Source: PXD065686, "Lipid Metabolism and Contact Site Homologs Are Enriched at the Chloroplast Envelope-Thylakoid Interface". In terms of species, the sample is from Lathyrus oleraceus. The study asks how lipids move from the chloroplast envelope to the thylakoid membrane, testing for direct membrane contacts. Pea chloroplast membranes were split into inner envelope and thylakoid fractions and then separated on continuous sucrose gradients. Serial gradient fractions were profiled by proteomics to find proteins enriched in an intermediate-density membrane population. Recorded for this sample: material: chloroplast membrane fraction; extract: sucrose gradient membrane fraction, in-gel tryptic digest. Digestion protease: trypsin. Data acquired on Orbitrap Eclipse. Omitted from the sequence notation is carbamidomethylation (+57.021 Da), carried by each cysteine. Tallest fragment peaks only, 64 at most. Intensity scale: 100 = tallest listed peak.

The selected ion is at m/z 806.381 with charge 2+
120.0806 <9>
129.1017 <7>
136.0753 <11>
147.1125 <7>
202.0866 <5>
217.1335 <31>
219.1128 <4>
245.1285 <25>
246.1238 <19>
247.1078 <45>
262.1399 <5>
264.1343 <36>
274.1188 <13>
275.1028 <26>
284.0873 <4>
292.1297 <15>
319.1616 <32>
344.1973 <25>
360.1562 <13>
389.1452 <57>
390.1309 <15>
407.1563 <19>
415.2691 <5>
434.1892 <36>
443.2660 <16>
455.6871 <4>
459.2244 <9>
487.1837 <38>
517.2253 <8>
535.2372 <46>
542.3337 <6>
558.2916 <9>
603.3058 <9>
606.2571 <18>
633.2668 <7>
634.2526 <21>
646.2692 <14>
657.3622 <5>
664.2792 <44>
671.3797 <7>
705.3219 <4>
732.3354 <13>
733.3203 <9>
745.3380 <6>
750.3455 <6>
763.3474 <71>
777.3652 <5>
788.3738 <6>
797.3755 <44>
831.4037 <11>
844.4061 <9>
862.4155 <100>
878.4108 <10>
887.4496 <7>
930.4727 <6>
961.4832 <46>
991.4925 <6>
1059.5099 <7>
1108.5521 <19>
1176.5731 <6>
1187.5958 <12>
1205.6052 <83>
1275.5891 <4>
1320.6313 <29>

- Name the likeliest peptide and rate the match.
  QYDPFVVVETN(+0.98)GDK
How sure: 99%
Lower-ranked matches: none found

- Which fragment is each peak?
  120.0806 is immonium F | 129.1017 is y1-H2O | 136.0753 is immonium Y | 147.1125 is y1 | 217.1335 is internal PF-CO | 245.1285 is internal PF | 262.1399 is y2 | 264.1343 is a2 | 274.1188 is b2-H2O | 275.1028 is b2-NH3 | 292.1297 is b2 | 319.1616 is y3 | 344.1973 is internal PFV | 360.1562 is internal DPF | 389.1452 is b3-H2O | 390.1309 is b3-NH3 | 407.1563 is b3 | 434.1892 is y4 | 443.2660 is internal PFVV | 459.2244 is internal DPFV | 487.1837 is b4-NH3 | 517.2253 is y5-H2O | 535.2372 is y5 | 542.3337 is internal PFVVV | 603.3058 is y11++ | 633.2668 is b5-H2O | 634.2526 is b5-NH3 | 646.2692 is y6-H2O | 664.2792 is y6 | 671.3797 is internal PFVVVE | 732.3354 is b6-H2O | 733.3203 is b6-NH3 | 745.3380 is y7-H2O | 750.3455 is b6 | 763.3474 is y7 | 797.3755 is prec-H2O++ | 831.4037 is b7-H2O | 844.4061 is y8-H2O | 862.4155 is y8 | 930.4727 is b8-H2O | 961.4832 is y9 | 1059.5099 is b9-H2O | 1108.5521 is y10 | 1187.5958 is y11-H2O | 1205.6052 is y11 | 1275.5891 is b11-H2O | 1320.6313 is y12

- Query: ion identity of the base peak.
  For m/z 862.4155, the assignment is y8: the last 8 residues (VVETNGDK), charge 1+.

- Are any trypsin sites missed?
  None.